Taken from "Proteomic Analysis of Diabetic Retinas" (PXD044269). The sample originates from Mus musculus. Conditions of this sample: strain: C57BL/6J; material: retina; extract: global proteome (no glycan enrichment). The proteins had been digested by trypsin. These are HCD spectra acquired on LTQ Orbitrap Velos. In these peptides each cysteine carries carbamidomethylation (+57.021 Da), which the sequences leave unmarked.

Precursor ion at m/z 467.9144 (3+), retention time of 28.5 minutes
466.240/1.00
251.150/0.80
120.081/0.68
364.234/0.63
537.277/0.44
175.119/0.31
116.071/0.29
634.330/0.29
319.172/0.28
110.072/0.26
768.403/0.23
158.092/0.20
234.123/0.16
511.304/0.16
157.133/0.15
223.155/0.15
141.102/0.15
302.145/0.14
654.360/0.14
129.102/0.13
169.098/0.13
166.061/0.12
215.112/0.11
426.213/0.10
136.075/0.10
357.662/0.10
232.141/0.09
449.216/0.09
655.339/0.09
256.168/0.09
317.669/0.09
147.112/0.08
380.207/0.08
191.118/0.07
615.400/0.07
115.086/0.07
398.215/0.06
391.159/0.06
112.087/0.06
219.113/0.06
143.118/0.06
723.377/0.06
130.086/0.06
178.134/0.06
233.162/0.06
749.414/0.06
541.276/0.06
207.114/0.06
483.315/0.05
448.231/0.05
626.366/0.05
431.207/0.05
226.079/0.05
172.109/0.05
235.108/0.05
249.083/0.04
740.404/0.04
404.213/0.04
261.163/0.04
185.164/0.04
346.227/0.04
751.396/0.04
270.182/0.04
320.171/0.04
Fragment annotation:
175.119,y1 +R
232.141,y2 +G
319.172,y3 +S
466.240,y4 +F
537.277,y5 +A
634.330,y6 +P
317.669,y6(2+)
251.150,b2 +LH
364.234,b3 +L
511.304,b4 +F
654.360,b5 +E(me)
768.403,b6 +N
158.092,y1-NH3
215.112,y2-NH3
302.145,y3-NH3
448.231,y4-H2O
449.216,y4-NH3
346.227,b3-H2O
223.155,a2
626.366,a5
740.404,a6
141.102,PA-CO internal
169.098,PA internal
191.118,AF-CO internal
207.114,FS-CO internal
219.113,AF internal
235.108,FS internal
398.215,HLF internal
541.276,HLFE(me) internal
110.072,Imm-H
112.087,Imm-R-NH3
120.081,Imm-F
Peptide: LHLFE(me)NPAFSGR (prob. 90%)
Calculated mass: 1400.7201 Da; Intensity explained: 73%; Protein match: Beta-crystallin B3 (Crybb3, Q9JJU9); Measured neutral mass: 1400.721 Da; Order not shown by the fragments: L1-H2